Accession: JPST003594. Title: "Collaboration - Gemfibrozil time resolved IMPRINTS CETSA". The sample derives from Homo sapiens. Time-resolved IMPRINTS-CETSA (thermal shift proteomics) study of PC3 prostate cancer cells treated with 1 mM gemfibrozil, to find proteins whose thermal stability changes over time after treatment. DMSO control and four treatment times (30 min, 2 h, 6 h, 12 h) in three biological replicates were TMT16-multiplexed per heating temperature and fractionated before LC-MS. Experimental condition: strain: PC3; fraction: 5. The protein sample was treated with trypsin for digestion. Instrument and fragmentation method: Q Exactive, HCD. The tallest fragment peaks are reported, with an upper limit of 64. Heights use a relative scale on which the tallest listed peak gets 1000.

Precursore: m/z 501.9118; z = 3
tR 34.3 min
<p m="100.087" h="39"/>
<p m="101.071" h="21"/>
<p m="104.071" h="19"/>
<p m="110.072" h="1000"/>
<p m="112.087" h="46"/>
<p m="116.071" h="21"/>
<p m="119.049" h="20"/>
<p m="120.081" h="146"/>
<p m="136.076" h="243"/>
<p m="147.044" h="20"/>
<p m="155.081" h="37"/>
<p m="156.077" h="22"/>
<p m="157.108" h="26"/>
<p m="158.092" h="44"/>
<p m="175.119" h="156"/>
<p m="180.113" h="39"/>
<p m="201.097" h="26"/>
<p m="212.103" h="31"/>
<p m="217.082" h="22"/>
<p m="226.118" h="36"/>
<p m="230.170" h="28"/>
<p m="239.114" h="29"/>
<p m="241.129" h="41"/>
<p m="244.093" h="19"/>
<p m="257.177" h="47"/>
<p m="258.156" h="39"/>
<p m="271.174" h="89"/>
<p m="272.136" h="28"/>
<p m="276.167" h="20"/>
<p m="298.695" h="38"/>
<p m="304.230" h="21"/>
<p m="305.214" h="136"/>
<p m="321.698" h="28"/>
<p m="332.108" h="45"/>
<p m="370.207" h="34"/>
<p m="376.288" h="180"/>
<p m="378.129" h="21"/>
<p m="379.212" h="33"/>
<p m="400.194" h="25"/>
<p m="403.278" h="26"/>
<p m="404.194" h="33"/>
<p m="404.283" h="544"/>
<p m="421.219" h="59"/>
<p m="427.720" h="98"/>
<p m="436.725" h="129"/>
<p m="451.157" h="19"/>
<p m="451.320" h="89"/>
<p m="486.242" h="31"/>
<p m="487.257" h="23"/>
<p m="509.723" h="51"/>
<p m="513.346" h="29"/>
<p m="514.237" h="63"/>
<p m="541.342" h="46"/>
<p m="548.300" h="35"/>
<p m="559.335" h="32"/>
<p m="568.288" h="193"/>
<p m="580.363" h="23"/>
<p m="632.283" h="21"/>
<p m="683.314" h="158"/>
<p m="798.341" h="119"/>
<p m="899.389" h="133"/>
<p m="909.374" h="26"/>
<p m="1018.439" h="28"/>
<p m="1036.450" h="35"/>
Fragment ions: {"110.072": "immonium H", "112.087": "immonium R-NH3", "120.081": "immonium F", "136.076": "immonium Y", "157.108": "y1-H2O", "158.092": "y1-NH3", "175.119": "y1", "217.082": "internal-TD", "239.114": "internal-HT", "258.156": "y2-CH4SO", "271.174": "b2^2", "305.214": "tag ion", "321.698": "b3^2", "332.108": "internal-TDD", "370.207": "b4-H2O^2", "376.288": "a1", "378.129": "internal-DDF", "379.212": "b4^2", "404.283": "b1", "421.219": "y3-CH4SO", "427.720": "b5-H2O^2", "436.725": "b5^2", "513.346": "a2", "541.342": "b2", "568.288": "y4-CH4SO", "632.283": "y4", "683.314": "y5-CH4SO", "798.341": "y6-CH4SO", "899.389": "y7-CH4SO", "1036.450": "y8-CH4SO"}
Peptide call: (+304.21)-VHTDDFYM(+15.99)R (confidence 0.95)
Modified residues: a TMTpro tag on the N-terminus and oxidation on M8; Calculated monoisotopic mass: 1502.7149 Da; Intensity explained: 78%; Backbone bonds with an ion: 6 of 8; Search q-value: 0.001; Measured neutral mass: 1502.714 Da; Order taken from the database: F6-M8